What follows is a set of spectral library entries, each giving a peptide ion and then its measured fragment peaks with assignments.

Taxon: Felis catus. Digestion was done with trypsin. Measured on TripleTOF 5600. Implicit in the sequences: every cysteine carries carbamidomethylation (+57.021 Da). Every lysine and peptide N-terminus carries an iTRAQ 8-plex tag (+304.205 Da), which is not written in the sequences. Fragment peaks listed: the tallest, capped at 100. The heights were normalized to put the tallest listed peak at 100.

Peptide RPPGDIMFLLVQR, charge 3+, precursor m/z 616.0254
-----
m/z 104.055 (17) M immonium
m/z 110.073 (22)
m/z 130.068 (14)
m/z 136.078 (34)
m/z 139.090 (12)
m/z 141.095 (19)
m/z 143.104 (17)
m/z 145.096 (12)
m/z 147.113 (23)
m/z 149.119 (10)
m/z 153.110 (11)
m/z 157.100 (27)
m/z 158.094 (14) y1-NH3
m/z 159.092 (19)
m/z 159.105 (36)
m/z 163.112 (11)
m/z 173.132 (18)
m/z 175.120 (46) y1
m/z 183.115 (11)
m/z 186.098 (11)
m/z 201.126 (17)
m/z 201.187 (32)
m/z 203.184 (41)
m/z 205.194 (30)
m/z 219.194 (30)
m/z 221.190 (18)
m/z 223.199 (12)
m/z 229.121 (13)
m/z 233.168 (12)
m/z 243.136 (12)
m/z 245.137 (11)
m/z 251.122 (11)
m/z 261.162 (21)
m/z 268.146 (12)
m/z 270.109 (16) int. PGD
m/z 276.135 (15)
m/z 286.150 (25) y2-NH3
m/z 303.195 (14)
m/z 305.212 (23) tag ion
m/z 316.151 (12)
m/z 321.206 (14)
m/z 323.223 (16)
m/z 367.160 (37) int. PPGD
m/z 367.190 (13)
m/z 374.241 (13) int. FLL
m/z 385.227 (13)
m/z 392.201 (24) int. IMF
m/z 401.194 (11)
m/z 402.250 (24) y3
m/z 413.735 (11)
m/z 418.294 (14)
m/z 444.276 (34)
m/z 444.291 (30)
m/z 451.308 (32)
m/z 451.332 (11)
m/z 461.305 (20) b1
m/z 470.772 (14) b6²⁺
m/z 480.250 (13)
m/z 508.335 (57)
m/z 515.335 (29) y4
m/z 521.275 (21)
m/z 521.293 (19)
m/z 536.312 (22)
m/z 541.390 (15)
m/z 543.388 (11)
m/z 625.405 (21)
m/z 628.411 (20) y5
m/z 628.446 (12)
m/z 637.375 (18)
m/z 679.359 (11)
m/z 741.450 (11)
m/z 775.473 (19) y6
m/z 775.496 (28)
m/z 784.458 (13)
m/z 799.390 (12)
m/z 810.427 (15) b5-NH3
m/z 810.457 (10)
m/z 827.457 (39)
m/z 827.469 (95) b5
m/z 828.545 (12)
m/z 841.430 (13)
m/z 841.474 (32)
m/z 841.494 (24)
m/z 844.425 (11)
m/z 906.507 (22) y7
m/z 906.549 (13)
m/z 940.560 (23) b6
m/z 957.561 (13)
m/z 972.519 (17)
m/z 1019.602 (24) y8
m/z 1019.637 (17)
m/z 1043.604 (12)
m/z 1071.570 (23)
m/z 1071.575 (32) b7
m/z 1071.622 (13)
m/z 1218.643 (23)
m/z 1218.652 (47) b8
m/z 1331.749 (13) b9
m/z 1385.762 (21) y12
m/z 1846.079 (100)
-----
Match confidence: very high, 99%

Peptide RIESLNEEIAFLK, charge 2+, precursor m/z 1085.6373
-----
m/z 143.105 (1)
m/z 145.105 (1)
m/z 147.110 (1)
m/z 201.184 (4)
m/z 203.185 (2)
m/z 205.191 (2)
m/z 219.194 (3)
m/z 221.196 (2)
m/z 223.202 (2)
m/z 305.209 (1) tag ion
m/z 444.283 (1)
m/z 451.316 (9) y1
m/z 461.310 (1) b1
m/z 564.398 (4) y2
m/z 703.438 (2) b3
m/z 711.450 (2)
m/z 711.473 (2) y3
m/z 782.507 (2) y4
m/z 1146.648 (1) b7
m/z 1275.680 (9) b8
m/z 1388.773 (3) b9
m/z 1389.751 (1)
m/z 1431.808 (1) a10
m/z 1459.802 (7) b10
m/z 1606.855 (2) b11
m/z 1948.048 (2)
m/z 1952.081 (4)
m/z 2153.249 (5)
m/z 2170.259 (100) precursor
-----
Match confidence: very high, 99%

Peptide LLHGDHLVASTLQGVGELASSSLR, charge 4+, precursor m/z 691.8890
-----
m/z 110.073 (53) H immonium
m/z 129.107 (19)
m/z 136.076 (72)
m/z 141.098 (22)
m/z 143.104 (45)
m/z 145.100 (22)
m/z 145.111 (28)
m/z 161.112 (24)
m/z 163.104 (26)
m/z 173.130 (19)
m/z 175.121 (30) y1
m/z 185.129 (24)
m/z 197.132 (22)
m/z 201.128 (26)
m/z 201.187 (79)
m/z 203.184 (24)
m/z 205.192 (24)
m/z 215.135 (24)
m/z 219.197 (43)
m/z 223.199 (20)
m/z 251.152 (41)
m/z 288.204 (19) y2
m/z 305.204 (30)
m/z 305.220 (27)
m/z 313.166 (15)
m/z 322.225 (15)
m/z 323.226 (24)
m/z 418.288 (36)
m/z 418.311 (19)
m/z 431.239 (15)
m/z 433.262 (15)
m/z 450.310 (21)
m/z 451.316 (100)
m/z 451.342 (22)
m/z 462.267 (20) y4
m/z 471.274 (19)
m/z 475.192 (22)
m/z 476.275 (30)
m/z 531.377 (34) b2
m/z 546.341 (16)
m/z 549.296 (54) y5
m/z 562.333 (31)
m/z 564.402 (24)
m/z 565.352 (17)
m/z 576.262 (15)
m/z 581.353 (15)
m/z 582.372 (28)
m/z 589.359 (23)
m/z 605.292 (19)
m/z 618.375 (23)
m/z 620.339 (64) y6
m/z 628.303 (23)
m/z 630.884 (32) b9²⁺
m/z 644.451 (15)
m/z 645.400 (22)
m/z 653.394 (25)
m/z 656.302 (43)
m/z 660.398 (38)
m/z 674.395 (19) b10²⁺
m/z 679.370 (23)
m/z 694.408 (22)
m/z 708.398 (24)
m/z 715.900 (21) b11-H2O²⁺
m/z 733.384 (19)
m/z 733.432 (53) y7
m/z 736.420 (16)
m/z 764.478 (16)
m/z 818.451 (19)
m/z 820.438 (22)
m/z 840.435 (21)
m/z 840.500 (29) b5
m/z 862.453 (17) y8
m/z 863.479 (19)
m/z 874.497 (21)
m/z 919.467 (41)
m/z 919.501 (66) y9
m/z 919.536 (28)
m/z 933.507 (22)
m/z 933.549 (25)
m/z 949.549 (37)
m/z 977.537 (17)
m/z 977.550 (53) b6
m/z 979.473 (15)
m/z 987.582 (15)
m/z 1072.508 (19)
m/z 1072.541 (30)
m/z 1075.552 (28)
m/z 1075.589 (23) y11
m/z 1090.651 (50) b7
m/z 1183.689 (19)
m/z 1189.702 (60) b8
m/z 1201.513 (21)
m/z 1260.716 (28) b9
m/z 1293.662 (21)
m/z 1313.759 (24)
m/z 1330.738 (15)
m/z 1412.791 (41)
m/z 1689.952 (20) b13
m/z 2072.123 (29)
m/z 2421.123 (23)
-----
Match confidence: very high, 99%